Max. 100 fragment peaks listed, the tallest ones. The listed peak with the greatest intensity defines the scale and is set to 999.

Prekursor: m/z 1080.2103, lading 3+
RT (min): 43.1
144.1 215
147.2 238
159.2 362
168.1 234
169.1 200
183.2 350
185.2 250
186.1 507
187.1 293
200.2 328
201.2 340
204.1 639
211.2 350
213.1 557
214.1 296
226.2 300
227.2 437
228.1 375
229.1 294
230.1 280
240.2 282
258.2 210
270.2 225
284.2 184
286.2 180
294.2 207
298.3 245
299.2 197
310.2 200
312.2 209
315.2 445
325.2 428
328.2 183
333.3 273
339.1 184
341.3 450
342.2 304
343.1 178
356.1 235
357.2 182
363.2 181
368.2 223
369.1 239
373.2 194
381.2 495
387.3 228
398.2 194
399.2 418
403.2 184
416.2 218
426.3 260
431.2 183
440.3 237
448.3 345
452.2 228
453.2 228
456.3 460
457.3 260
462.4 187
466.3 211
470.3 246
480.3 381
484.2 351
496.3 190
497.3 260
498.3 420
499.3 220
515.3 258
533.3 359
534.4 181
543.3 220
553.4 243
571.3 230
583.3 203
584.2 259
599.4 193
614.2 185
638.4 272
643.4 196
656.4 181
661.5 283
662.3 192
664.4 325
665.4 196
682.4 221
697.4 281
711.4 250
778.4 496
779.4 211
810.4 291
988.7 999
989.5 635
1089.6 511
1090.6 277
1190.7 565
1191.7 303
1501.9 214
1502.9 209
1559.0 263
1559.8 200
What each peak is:
y1	147.2
b2-H2O	168.1
b2	186.1
y2	204.1
b3	315.2
y3	333.3
b4-H2O	398.2
b4-NH3	399.2
b4	416.2
b5-H2O	497.3
b5-NH3	498.3
b5	515.3
y5	533.3
b6	643.4
y6	664.4
y7	778.4
y7 M+1	779.4
y9	988.7
y9 M+1	989.5
y10	1089.6
y10 M+1	1090.6
y11	1190.7
y11 M+1	1191.7
y14	1501.9
y14 M+1	1502.9
Likeliest peptide: QGETVKPEEQVNLVEGPDVTTPINMSIEGK, 99%
Theoretical neutral mass: 3237.6075 Da | Intensity explained: 32% | Bonds covered: 15 of 29 | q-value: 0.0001 | Taxon: Apis mellifera

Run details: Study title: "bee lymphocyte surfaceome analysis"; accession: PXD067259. This one is from Apis mellifera. Cleavage enzyme: trypsin. Instrument used: Orbitrap Exploris 240. Fragmentation used: HCD. Fragment tolerance: 0.5 m/z.